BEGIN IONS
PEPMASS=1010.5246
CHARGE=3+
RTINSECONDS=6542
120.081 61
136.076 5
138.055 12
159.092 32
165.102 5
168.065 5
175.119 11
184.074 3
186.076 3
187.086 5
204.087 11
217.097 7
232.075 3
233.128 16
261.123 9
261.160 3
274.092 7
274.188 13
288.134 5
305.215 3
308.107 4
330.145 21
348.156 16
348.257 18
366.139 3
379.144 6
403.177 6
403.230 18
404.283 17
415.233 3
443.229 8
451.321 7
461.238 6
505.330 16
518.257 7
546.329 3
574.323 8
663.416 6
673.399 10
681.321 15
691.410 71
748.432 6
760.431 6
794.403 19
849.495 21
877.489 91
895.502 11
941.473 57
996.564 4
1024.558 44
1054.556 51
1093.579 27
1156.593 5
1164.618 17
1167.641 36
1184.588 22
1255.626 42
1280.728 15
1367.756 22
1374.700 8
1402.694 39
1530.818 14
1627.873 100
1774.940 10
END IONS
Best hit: [TMTpro]-VTWWFC[Carbamidomethyl]AFPYSLLIFIYDEVR
Estimated confidence: very strong
PTMs: a TMTpro tag on the N-terminus and carbamidomethylation on C6
Precursor mass error: -0.1 ppm
Explained intensity: 85%
Backbone bonds with an ion: 20 of 20
Interpreted peaks: 175.119 y1; 274.188 y2; 403.230 y3; 518.257 y4; 681.321 y5; 794.403 y6; 941.473 y7; 1054.556 y8; 1167.641 y9; 1280.728 y10; 1367.756 y11; 1530.818 y12; 1627.873 y13; 1774.940 y14; 404.283 b1; 505.330 b2; 691.410 b3; 877.489 b4; 1024.558 b5; 1184.588 b6; 1255.626 b7; 1402.694 b8; 673.399 b3-H2O; 663.416 a3; 849.495 a4; 996.564 a5; 1156.593 a6; 1374.700 a8; 232.075 internal C[Carbamidomethyl]A; 233.128 internal PY-CO; 261.123 internal PY; 261.160 internal IF; 288.134 internal TW; 308.107 internal FC[Carbamidomethyl]; 330.145 internal PYS-H2O; 348.156 internal PYS; 379.144 internal FC[Carbamidomethyl]A; 461.238 internal PYSL; 574.323 internal PYSLL; 120.081 Imm-F; 136.076 Imm-Y; 159.092 Imm-W; 305.215 tag ion

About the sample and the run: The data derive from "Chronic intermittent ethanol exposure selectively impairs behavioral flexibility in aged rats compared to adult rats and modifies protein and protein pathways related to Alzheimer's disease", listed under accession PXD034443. The specimen is from Rattus norvegicus. Sample details: material: hippocampus; time: aged (70 weeks old at start); tmt mix: ethanol gavage and water gavage rats; fraction: 12. Proteins were proteolysed with trypsin. Instrument = Q Exactive HF.